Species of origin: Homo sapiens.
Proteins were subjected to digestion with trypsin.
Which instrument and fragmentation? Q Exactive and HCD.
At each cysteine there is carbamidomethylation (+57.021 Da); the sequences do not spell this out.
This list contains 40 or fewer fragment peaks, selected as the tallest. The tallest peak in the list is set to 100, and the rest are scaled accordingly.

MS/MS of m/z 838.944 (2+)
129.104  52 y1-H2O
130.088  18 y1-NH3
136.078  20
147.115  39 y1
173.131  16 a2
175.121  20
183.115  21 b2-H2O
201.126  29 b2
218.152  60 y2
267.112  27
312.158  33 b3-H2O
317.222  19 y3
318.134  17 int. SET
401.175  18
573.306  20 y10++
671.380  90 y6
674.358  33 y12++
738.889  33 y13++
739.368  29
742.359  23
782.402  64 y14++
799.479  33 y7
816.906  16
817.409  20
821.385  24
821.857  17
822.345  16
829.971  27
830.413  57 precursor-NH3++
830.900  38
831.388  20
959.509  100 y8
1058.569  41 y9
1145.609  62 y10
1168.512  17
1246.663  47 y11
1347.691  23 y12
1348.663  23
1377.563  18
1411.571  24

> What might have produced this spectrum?
ISETTSVCKPEQVAK
P(correct): 0.99

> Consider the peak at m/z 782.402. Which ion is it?
The signal at m/z 782.402 is annotated y14++: the last 14 residues (SETTSVCKPEQVAK), charge 2+.

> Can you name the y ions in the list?
y1, y2, y3, y6, y7, y8, y9, y10, y11, y12, y13 and y14.

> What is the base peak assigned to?
m/z 959.509 is y8: the last 8 residues (CKPEQVAK), charge 1+.